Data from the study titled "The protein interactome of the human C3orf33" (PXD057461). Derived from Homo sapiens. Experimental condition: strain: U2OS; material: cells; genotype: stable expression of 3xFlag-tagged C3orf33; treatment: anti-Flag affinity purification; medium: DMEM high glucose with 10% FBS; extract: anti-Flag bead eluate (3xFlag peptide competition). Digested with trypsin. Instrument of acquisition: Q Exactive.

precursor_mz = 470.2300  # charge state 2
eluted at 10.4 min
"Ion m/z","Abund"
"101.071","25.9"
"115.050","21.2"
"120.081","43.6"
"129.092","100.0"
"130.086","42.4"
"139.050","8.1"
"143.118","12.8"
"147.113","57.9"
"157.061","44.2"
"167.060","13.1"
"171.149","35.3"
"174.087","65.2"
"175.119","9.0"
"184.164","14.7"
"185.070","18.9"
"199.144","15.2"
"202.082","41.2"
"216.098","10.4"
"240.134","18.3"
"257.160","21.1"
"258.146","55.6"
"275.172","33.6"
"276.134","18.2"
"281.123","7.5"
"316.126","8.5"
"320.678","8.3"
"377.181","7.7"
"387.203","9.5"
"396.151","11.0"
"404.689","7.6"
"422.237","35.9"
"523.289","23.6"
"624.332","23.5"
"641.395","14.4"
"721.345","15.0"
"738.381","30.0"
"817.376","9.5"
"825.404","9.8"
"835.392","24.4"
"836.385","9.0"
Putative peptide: NSNTTFQK
Conf.: 99%
Formula: C39H62N12O15
Calculated mass: 938.4458 Da
Explained intensity: 59%
Backbone bonds with an ion: 7 of 7
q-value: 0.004
Source protein: Bcl-2-associated transcription factor 1 (BCLAF1, Q9NYF8)
Residues: 821-828
Residues the ladder does not order: none
Annotated peaks:
174.087	a2+
147.113	y1+
258.146	y2-NH3+
120.081	immonium F
130.086	y1-NH3+
202.082	b2+
422.237	y3+
275.172	y2+
738.381	y6+
101.071	immonium Q
523.289	y4+
624.332	y5+
257.160	y2-H2O+
276.134	internal-FQ
721.345	y6-NH3+
216.098	internal-NT
825.404	y7+
316.126	b3+
377.181	internal-TFQ
404.689	y7-NH3++